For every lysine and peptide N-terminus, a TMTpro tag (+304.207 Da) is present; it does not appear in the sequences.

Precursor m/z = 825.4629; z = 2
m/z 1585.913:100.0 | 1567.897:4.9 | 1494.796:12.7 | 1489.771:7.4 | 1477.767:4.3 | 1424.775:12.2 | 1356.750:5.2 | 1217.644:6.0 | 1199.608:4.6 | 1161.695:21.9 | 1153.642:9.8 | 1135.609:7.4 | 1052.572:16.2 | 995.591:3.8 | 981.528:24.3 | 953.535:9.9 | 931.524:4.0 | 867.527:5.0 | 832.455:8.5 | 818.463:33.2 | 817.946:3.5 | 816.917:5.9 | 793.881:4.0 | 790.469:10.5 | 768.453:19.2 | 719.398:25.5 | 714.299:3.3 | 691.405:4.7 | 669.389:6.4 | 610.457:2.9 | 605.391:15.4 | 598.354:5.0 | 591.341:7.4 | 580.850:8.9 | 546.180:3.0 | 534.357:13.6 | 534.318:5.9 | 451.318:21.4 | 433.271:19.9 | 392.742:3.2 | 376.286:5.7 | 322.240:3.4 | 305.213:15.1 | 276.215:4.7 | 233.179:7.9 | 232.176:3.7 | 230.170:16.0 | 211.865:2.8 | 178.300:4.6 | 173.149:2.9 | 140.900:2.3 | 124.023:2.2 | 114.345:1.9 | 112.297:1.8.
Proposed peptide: QTGQVYAM(ox)K
Match probability: 0.99
Other possibilities: -
Modifications: oxidation on M8 | Theoretical neutral mass: 1648.9104 Da | Bonds covered: 8 of 8 | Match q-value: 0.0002 | Protein: Myotonin-protein kinase (Dmpk, P54265) | Protein positions: 92-100 | Organism: Mus musculus | Residues whose order the peaks leave open: none
Assigned peaks:
m/z 305.213: tag ion
m/z 433.271: b1
m/z 451.318: y1
m/z 534.318: b2
m/z 534.357: y2-CH4SO
m/z 591.341: b3
m/z 598.354: y2
m/z 605.391: y3-CH4SO
m/z 669.389: y3
m/z 691.405: a4
m/z 719.398: b4
m/z 768.453: y4-CH4SO
m/z 790.469: a5
m/z 818.463: b5
m/z 832.455: y4
m/z 867.527: y5-CH4SO
m/z 931.524: y5
m/z 953.535: a6
m/z 981.528: b6
m/z 1052.572: b7
m/z 1135.609: b8-CH4SO
m/z 1153.642: y8-CH4SO
m/z 1199.608: b8
m/z 1217.644: y8

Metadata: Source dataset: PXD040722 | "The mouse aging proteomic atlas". Organism: Mus musculus. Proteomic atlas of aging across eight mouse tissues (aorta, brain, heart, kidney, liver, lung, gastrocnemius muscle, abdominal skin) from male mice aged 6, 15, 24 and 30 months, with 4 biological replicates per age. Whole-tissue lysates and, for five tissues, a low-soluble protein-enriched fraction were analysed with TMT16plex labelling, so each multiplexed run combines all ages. Sample conditions: strain: C57BL/6J; genotype: wild type; mixed in run: ages 6, 15, 24 and 30 months. Peptides were generated by digestion with trypsin. Run on Orbitrap Fusion Lumos.